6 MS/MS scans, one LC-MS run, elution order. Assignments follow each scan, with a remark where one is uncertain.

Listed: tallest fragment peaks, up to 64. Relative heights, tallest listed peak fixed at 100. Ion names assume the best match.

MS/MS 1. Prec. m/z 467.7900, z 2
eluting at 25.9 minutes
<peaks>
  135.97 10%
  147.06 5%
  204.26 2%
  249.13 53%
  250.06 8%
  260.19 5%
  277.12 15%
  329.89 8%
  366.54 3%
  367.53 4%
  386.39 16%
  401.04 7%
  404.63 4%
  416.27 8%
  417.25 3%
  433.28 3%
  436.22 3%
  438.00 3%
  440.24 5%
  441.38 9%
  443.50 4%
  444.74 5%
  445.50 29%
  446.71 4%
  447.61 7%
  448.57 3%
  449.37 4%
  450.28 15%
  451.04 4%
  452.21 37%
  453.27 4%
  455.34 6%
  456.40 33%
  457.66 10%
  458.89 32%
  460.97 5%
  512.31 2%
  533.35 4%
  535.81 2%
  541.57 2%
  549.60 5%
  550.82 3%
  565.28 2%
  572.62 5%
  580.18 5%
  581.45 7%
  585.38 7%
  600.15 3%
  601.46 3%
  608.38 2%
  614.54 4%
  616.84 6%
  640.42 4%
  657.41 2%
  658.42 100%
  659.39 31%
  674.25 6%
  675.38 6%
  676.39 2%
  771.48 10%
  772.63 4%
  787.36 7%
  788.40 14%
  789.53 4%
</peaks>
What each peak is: 147.06 (y1), 249.13 (a2), 260.19 (y2), 277.12 (b2), 386.39 (y7²⁺), 416.27 (y4), 417.25 (y4 isotope), 458.89 (precursor-H2O²⁺), 601.46 (y5), 640.42 (y6-H2O), 657.41 (b6-H2O), 658.42 (y6), 659.39 (y6 isotope), 675.38 (b6), 676.39 (b6 isotope), 771.48 (y7), 772.63 (y7 isotope), 788.40 (b7), 789.53 (b7 isotope)
Putative peptide: YLGK(cam)GVLK 70%
Neutral mass: 933.565 Da

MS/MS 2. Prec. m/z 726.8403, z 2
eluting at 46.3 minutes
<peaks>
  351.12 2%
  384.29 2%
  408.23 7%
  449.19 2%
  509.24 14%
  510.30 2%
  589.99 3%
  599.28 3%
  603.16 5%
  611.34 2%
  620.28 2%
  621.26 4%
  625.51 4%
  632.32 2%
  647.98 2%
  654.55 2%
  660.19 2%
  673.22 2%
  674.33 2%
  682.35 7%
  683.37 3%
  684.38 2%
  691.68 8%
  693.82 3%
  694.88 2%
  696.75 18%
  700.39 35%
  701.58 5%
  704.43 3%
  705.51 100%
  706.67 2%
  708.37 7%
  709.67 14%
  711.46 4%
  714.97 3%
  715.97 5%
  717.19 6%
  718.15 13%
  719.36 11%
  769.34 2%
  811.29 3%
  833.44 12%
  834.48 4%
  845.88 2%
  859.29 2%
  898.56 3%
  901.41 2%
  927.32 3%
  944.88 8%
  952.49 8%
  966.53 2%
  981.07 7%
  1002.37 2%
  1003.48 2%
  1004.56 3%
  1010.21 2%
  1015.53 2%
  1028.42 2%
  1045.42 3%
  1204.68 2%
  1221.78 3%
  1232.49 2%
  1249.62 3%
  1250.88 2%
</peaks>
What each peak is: none
Putative peptide: none found
Neutral mass: 1451.666 Da

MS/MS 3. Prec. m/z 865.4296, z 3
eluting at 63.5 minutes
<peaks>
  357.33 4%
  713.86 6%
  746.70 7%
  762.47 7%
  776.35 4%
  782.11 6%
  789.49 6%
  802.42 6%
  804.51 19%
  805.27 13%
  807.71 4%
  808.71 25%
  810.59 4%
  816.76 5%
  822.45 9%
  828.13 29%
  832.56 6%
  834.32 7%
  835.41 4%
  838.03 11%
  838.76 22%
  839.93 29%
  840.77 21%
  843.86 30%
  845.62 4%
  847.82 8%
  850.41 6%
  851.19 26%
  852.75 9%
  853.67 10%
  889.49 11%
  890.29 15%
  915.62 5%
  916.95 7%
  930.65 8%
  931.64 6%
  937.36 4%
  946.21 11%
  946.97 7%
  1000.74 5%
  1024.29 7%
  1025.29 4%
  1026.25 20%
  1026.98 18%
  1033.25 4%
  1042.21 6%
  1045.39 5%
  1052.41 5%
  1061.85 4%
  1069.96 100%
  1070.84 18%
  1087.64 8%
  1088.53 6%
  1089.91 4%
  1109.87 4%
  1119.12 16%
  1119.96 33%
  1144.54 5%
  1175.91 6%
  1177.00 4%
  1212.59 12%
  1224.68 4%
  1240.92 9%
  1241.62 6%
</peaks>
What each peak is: 357.33 (b4), 762.47 (y6), 776.35 (y12²⁺), 828.13 (y22³⁺), 890.29 (y15²⁺), 915.62 (b9), 916.95 (b17²⁺), 1026.98 (y17²⁺), 1069.96 (y18²⁺), 1119.96 (y19²⁺), 1212.59 (y21²⁺), 1224.68 (b22²⁺), 1240.92 (y22²⁺)
Putative peptide: LGGEVSC(cam)LVAGTKC(cam)DK(cm)VVQDLC(cam)K 35% / LGGEVSC(cam)LVAGTK(cm)C(cam)DKVVQDLC(cam)K 35%
The doubt is over which residue is modified.
Neutral mass: 2593.267 Da

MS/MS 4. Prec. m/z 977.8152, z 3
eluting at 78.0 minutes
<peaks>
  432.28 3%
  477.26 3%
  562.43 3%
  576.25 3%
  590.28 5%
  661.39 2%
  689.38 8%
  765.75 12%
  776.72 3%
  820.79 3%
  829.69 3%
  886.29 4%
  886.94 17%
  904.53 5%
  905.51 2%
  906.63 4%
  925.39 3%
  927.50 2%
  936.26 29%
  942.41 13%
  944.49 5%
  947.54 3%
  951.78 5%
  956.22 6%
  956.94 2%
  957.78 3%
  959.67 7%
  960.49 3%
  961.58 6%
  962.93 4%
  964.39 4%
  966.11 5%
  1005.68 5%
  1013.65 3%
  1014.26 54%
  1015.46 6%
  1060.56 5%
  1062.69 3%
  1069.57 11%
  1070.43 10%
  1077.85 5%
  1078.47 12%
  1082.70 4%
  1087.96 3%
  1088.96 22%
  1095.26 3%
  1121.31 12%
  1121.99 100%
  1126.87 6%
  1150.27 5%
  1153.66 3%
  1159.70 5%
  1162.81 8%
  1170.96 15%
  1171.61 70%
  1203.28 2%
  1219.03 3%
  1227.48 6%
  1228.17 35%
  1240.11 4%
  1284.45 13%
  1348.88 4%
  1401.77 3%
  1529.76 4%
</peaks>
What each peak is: 477.26 (b4), 590.28 (b5), 689.38 (b6), 765.75 (y12²⁺), 886.94 (y14²⁺), 904.53 (b8), 905.51 (b8 isotope), 936.26 (y15²⁺), 944.49 (b9-NH3), 961.58 (b9), 1014.26 (y17²⁺), 1060.56 (b10), 1069.57 (y18-H2O²⁺), 1078.47 (y18²⁺), 1121.99 (y19²⁺), 1159.70 (b11), 1162.81 (y20-H2O²⁺), 1171.61 (y20²⁺), 1228.17 (y21²⁺), 1284.45 (y22²⁺), 1529.76 (y12)
Putative peptide: YAELLVSQGVVN(deam)QPEYEEEISKYDK 25% / YAELLVSQGVVNQ(deam)PEYEEEISKYDK 25% / YAELLVSQGVVNQPEYEEEISKYDK isolated at M+1 20%
Neutral mass: 2930.424 Da

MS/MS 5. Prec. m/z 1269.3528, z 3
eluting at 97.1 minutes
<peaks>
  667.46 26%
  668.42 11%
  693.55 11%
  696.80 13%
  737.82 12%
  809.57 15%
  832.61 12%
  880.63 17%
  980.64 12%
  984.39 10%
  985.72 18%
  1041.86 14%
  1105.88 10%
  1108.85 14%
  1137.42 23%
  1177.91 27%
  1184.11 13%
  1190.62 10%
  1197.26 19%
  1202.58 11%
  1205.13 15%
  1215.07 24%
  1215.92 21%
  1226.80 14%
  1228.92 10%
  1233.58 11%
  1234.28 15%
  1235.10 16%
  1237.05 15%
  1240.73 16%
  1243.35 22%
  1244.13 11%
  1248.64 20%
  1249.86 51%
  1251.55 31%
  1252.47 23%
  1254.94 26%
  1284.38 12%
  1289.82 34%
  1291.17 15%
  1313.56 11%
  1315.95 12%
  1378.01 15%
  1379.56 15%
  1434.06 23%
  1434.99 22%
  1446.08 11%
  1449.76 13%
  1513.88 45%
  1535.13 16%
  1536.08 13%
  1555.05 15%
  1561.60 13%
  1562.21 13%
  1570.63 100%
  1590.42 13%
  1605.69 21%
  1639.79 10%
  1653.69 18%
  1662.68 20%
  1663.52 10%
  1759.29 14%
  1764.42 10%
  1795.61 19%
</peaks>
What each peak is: 667.46 (y7), 668.42 (y7 isotope), 980.64 (y10), 1108.85 (y11), 1177.91 (b25-H2O²⁺), 1235.10 (b26²⁺), 1248.64 (y13-H2O), 1289.82 (b14), 1315.95 (y27²⁺), 1513.88 (b32²⁺), 1561.60 (b33-H2O²⁺), 1570.63 (b33²⁺), 1653.69 (b35-H2O²⁺), 1662.68 (b35²⁺)
Putative peptide: LPPGVDPAAVTSALSPEGVLSIQATPASAQAQ(deam)LPSPPAAK 35% / LPPGVDPAAVTSALSPEGVLSIQATPASAQ(deam)AQLPSPPAAK 10% / LPPGVDPAAVTSALSPEGVLSIQ(deam)ATPASAQAQLPSPPAAK 5%
The doubt is over which residue is modified.
Neutral mass: 3805.037 Da

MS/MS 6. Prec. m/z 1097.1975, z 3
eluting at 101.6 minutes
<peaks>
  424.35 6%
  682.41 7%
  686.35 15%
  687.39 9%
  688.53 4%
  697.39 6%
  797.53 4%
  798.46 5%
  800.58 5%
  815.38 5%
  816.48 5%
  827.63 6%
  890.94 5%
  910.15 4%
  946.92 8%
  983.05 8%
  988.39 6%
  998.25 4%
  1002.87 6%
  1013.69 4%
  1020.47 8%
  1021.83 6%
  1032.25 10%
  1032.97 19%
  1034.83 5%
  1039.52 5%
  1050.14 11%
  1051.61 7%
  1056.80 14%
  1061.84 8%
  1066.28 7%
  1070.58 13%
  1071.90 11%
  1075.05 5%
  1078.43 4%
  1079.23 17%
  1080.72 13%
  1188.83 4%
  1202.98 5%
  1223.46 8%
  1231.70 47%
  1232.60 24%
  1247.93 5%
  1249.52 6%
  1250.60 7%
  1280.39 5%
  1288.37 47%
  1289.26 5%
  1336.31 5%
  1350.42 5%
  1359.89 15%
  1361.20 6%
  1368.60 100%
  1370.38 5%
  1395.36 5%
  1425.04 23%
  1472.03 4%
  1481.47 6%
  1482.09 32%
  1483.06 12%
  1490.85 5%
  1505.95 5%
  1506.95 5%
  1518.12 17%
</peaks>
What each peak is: 682.41 (y12²⁺), 686.35 (y6-NH3 or a7), 697.39 (b7-NH3), 827.63 (b8), 946.92 (y17²⁺), 1032.97 (y19²⁺), 1050.14 (y29³⁺), 1070.58 (y9-H2O), 1080.72 (y20-H2O²⁺), 1223.46 (y23-H2O²⁺ or y23-NH3²⁺), 1231.70 (y23²⁺), 1288.37 (y24²⁺), 1359.89 (y25-H2O²⁺), 1368.60 (y25²⁺), 1425.04 (y26²⁺), 1482.09 (y27²⁺), 1518.12 (y28²⁺)
Putative peptide: AAIANLC(cam)IGDLITAIDGEDTSSM(ox)THLEAQN(deam)K 45% / AAIANLC(cam)IGDLITAIDGEDTSSM(ox)THLEAQ(deam)NK 25% / AAIANLC(cam)IGDLITAIDGEDTSSM(ox)THLEAQNK isolated at M+1 10%
Neutral mass: 3288.571 Da

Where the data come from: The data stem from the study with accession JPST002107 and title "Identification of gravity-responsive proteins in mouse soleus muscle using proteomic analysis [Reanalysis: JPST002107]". organism=Mus musculus. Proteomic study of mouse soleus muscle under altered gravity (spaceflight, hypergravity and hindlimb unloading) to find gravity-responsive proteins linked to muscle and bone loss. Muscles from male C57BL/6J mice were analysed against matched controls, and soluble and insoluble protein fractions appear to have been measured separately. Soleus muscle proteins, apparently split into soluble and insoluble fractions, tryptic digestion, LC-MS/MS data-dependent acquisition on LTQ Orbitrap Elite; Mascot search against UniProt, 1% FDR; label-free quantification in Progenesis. The peptides come from proteins digested with trypsin. Mass spectrometer: LTQ Orbitrap Elite. Fragmentation method: CID. MS2 resolution: low (0.5 m/z tolerance).